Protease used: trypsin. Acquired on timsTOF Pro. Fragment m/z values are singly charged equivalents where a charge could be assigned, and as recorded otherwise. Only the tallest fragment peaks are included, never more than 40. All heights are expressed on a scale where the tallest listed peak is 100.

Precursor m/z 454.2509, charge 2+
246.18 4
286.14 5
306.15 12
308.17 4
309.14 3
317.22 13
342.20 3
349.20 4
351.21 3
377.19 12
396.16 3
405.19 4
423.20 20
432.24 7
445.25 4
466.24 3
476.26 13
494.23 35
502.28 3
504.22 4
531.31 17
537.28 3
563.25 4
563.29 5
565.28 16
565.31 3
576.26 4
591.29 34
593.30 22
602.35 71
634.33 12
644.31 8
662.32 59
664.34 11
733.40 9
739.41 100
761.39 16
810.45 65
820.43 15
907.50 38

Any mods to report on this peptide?
The answer is no.

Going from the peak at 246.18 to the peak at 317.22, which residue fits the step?
The gap equals 71.04 and corresponds to alanine (A), which has a residue mass of 71.04.

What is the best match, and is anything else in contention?
PAHAVDAVK
ID confidence: high
Close rivals: none found

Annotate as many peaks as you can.
y2 246.18; y3 317.22; y4 432.24; y5 531.31; y6 602.35; y7 739.41; y8 810.45; b3 306.15; b4 377.19; b5 476.26; b6 591.29; b7 662.32; b8 761.39; b7-H2O 644.31; a6 563.29; a7 634.33; a8 733.40; p-H2O++ 445.25; p 907.50; AVD internal 286.14; HAVD internal 423.20

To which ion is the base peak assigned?
The annotation at m/z 739.41 is y7, which stands for the last 7 residues (HAVDAVK), charge 1+.